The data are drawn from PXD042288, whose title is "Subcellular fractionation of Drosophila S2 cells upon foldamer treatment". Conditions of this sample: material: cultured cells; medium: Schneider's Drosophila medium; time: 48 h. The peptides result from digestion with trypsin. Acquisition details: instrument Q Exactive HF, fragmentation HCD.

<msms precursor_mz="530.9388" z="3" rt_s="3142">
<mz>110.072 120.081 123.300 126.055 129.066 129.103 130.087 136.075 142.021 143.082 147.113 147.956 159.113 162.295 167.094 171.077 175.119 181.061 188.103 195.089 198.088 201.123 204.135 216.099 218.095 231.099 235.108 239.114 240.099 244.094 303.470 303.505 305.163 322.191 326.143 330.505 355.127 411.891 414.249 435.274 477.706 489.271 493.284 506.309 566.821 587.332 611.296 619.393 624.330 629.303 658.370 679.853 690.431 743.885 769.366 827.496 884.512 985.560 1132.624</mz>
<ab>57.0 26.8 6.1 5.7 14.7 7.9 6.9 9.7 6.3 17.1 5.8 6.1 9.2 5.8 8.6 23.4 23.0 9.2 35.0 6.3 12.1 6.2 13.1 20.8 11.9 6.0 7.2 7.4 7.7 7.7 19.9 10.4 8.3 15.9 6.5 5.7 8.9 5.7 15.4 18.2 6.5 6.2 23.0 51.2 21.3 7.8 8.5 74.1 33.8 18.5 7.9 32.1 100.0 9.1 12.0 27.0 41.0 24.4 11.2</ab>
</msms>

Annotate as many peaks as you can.
y1 +R: 175.12
y2 +F: 322.19
y3 +L: 435.27
y4 +A: 506.31
y5 +L: 619.39
y6 +A: 690.43
y7 +H: 827.50
y7++: 414.25
y8 +G: 884.51
y9 +T: 985.56
y9++: 493.28
y10 +F: 1132.62
y10++: 566.82
y11++ +D: 624.33
b2 +NT: 216.10
y2-NH3: 305.16
y12-NH3++: 679.85
b2-H2O: 198.09
b3-H2O: 326.14
b9-H2O++: 477.71
a2: 188.10
internal GH-CO: 167.09
internal GH: 195.09
internal QD: 244.09
imm. H: 110.07
imm. F: 120.08

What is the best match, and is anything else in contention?
NTQDFTGHALALFR [0.99]

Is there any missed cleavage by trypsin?
Zero.

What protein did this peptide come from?
Rab GDP dissociation inhibitor (Gdi, Q24349), residues 180 to 193.